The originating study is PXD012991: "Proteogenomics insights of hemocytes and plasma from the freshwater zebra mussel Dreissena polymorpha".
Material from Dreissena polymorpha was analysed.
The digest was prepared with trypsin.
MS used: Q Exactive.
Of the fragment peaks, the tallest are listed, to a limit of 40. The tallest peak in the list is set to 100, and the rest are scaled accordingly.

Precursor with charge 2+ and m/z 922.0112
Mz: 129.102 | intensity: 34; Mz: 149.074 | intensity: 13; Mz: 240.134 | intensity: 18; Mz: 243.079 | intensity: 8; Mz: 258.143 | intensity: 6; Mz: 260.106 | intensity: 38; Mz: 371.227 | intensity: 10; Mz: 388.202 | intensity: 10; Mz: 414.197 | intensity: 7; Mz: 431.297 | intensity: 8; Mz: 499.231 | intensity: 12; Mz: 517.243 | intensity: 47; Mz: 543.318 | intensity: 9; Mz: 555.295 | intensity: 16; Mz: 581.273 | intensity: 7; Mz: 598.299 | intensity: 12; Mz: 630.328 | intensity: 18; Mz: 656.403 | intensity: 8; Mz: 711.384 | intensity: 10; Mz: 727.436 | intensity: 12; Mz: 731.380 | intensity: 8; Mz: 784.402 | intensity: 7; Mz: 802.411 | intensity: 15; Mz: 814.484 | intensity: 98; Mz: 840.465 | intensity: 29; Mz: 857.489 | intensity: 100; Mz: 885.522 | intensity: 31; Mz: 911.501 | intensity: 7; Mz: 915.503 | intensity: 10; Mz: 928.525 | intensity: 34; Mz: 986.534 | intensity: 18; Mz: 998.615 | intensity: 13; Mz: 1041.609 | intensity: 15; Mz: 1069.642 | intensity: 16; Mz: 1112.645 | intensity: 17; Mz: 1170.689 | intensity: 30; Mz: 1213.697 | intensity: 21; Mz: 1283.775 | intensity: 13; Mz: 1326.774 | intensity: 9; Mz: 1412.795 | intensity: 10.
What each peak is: 431.297 y3, 857.489 y7, 928.525 y8, 1041.609 y9, 1112.645 y10, 1213.697 y11, 1326.774 y12, 260.106 b2, 388.202 b3, 517.243 b4, 630.328 b5, 731.380 b6, 802.411 b7, 915.503 b8, 986.534 b9, 129.102 y1-H2O, 840.465 y7-NH3, 911.501 y8-NH3, 243.079 b2-NH3, 499.231 b4-H2O, 784.402 b7-H2O, 240.134 KE-H2O internal, 258.143 KE internal, 371.227 KEI internal, 598.299 PPTMK[Carbamyl] internal, 711.384 PPTMK[Carbamyl]I internal
Interpretation: MQKEITALAPPTMK[Carbamyl]IK
Match probability: 0.90
Mods: carbamylation on K14 | Chemical formula: C81H143N21O23S2 | Calculated mass: 1842.0107 Da | Mass error: -1.6 ppm | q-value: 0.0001 | Observed mass: 1842.008 Da